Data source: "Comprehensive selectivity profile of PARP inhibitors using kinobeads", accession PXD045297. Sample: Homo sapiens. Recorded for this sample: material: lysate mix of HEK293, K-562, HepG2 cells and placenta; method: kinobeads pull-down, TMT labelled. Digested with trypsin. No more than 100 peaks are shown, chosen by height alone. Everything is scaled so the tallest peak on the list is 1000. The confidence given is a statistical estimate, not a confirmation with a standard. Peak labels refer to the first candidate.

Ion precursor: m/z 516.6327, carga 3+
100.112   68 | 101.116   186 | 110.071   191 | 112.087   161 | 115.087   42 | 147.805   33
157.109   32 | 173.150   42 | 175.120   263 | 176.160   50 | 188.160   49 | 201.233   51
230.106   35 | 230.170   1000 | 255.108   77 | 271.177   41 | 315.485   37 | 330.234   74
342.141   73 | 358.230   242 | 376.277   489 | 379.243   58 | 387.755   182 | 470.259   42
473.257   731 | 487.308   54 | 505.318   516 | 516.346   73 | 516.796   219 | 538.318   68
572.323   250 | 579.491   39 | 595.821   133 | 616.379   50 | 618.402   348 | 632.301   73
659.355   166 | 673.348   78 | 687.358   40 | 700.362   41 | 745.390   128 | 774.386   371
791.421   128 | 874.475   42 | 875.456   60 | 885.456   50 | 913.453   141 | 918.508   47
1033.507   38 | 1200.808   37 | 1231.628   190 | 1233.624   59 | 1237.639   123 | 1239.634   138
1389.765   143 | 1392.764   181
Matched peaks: [(376.277, "y(1) +K(tmt)"), (505.318, "y(2) +E"), (618.402, "y(3) +I"), (387.755, "y(4)^2+ +R"), (538.318, "y(7)^2+ +VSD"), (358.230, "b(1) +(tmt)-Q"), (473.257, "b(2) +D"), (572.323, "b(3) +V"), (659.355, "b(4) +S"), (774.386, "b(5) +D"), (487.308, "y(2)-18"), (379.243, "y(4)-17^2+"), (913.453, "b(6)-17"), (330.234, "a(1)"), (112.087, "Imm-R-17"), (230.170, "intact tag")]
Putative peptide: (tmt)-QDVSDRIEK(tmt)
Confidence: 99%
Elemental formula: C60[13C]8H116N16[15N]2O22
Calculated monoisotopic mass: 1546.8721 Da
Matched intensity: 59%
Source protein: Serine/threonine-protein kinase/endoribonuclease IRE1 (ERN1, O75460)
Organism: Homo sapiens
Precursor neutral mass: 1546.876 Da